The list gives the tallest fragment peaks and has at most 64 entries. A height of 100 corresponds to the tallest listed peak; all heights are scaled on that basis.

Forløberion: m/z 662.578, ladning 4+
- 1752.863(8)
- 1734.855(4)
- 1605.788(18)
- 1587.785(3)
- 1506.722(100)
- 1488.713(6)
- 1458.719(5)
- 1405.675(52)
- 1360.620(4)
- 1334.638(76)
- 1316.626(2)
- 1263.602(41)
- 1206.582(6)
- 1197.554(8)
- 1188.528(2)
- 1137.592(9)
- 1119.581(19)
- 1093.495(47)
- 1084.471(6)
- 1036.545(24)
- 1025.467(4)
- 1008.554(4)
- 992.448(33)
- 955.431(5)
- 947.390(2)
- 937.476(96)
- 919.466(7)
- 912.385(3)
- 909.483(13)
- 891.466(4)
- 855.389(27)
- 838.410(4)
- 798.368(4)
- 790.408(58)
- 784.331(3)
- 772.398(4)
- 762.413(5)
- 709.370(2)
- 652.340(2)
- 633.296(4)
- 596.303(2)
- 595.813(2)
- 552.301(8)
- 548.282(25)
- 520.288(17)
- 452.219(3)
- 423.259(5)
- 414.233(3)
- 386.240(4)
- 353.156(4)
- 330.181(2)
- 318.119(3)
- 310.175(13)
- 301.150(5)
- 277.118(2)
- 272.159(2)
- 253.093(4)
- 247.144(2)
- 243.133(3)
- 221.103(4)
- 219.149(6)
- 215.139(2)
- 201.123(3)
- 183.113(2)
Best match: DHMVLLE(+57.02)FVTAAGITHGMDELYK, weak; DHM(+57.02)VLLEFVTAAGITHGMDELYK, very weak
The fragments leave the site open.
Labelled peaks, taking the likeliest candidate:
mz,ion
310.175,y2
423.259,y3
552.301,y4
798.368,y6
855.389,y7
992.448,y8
1093.495,y9
1206.582,y10
1263.602,y11
1334.638,y12
1405.675,y13
1506.722,y14
1605.788,y15
1752.863,y16
253.093,b2
709.370,b6
1316.626,y12-H2O
1488.713,y14-H2O
1587.785,y15-H2O
1734.855,y16-H2O
183.113,internal VT-H2O
201.123,internal VT
215.139,internal IT
219.149,internal FV-CO
243.133,internal EL
247.144,internal FV
272.159,internal VTA
301.150,internal TAAG

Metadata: The sample derives from Flavobacterium johnsoniae. The sample: strain: CJ1827 (streptomycin-resistant derivative of ATCC 17061); material: cell lysate; medium: Casitone Yeast Extract (CYE); extract: anti-GFP co-immunoprecipitation after DSSO cross-linking. The proteins had been digested by trypsin. The data come from Q Exactive Plus. Processing: isotope clusters collapsed and converted to charge 1; other peaks left as measured.